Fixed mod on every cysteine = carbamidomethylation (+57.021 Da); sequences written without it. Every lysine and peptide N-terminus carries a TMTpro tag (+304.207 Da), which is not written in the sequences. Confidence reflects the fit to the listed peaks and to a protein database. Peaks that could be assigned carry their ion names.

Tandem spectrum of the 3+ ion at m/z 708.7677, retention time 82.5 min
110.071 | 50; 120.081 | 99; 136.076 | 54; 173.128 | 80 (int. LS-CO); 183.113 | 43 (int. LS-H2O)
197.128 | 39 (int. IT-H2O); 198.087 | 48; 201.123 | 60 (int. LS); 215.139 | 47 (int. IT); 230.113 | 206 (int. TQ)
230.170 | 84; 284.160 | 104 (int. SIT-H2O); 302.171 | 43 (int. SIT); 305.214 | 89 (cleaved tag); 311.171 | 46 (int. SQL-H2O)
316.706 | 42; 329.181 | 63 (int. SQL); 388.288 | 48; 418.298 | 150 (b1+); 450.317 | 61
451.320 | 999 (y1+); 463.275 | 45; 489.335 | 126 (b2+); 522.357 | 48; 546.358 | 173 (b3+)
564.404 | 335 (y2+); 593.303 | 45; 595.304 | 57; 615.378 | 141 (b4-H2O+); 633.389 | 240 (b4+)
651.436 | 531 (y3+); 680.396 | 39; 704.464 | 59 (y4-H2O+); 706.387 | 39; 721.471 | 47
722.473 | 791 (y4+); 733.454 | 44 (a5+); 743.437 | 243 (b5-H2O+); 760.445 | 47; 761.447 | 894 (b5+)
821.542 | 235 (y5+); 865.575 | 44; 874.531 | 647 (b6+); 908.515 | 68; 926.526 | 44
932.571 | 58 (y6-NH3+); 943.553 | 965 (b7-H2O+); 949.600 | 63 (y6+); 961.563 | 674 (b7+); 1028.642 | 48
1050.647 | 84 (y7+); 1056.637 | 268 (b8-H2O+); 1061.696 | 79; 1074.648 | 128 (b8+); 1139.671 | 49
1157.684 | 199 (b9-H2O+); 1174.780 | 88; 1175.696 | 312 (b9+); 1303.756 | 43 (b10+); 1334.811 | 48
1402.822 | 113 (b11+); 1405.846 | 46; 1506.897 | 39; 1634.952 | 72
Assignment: LAGSQLSITQVASIK (99%)
Mods: only the fixed ones | Elemental formula: C82[13C]14H168N20[15N]4O28 | Precursor mass error: +0.1 ppm | Order not fixed by the main ion series: none

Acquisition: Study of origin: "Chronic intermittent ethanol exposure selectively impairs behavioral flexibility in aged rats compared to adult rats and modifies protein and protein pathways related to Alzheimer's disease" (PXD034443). Sample organism: Rattus norvegicus. The sample: material: hippocampus; time: young adult (8 weeks old at start); tmt mix: ethanol gavage and water gavage rats; fraction: 17. Proteins were proteolysed with trypsin. Mass spectrometer used: Q Exactive HF.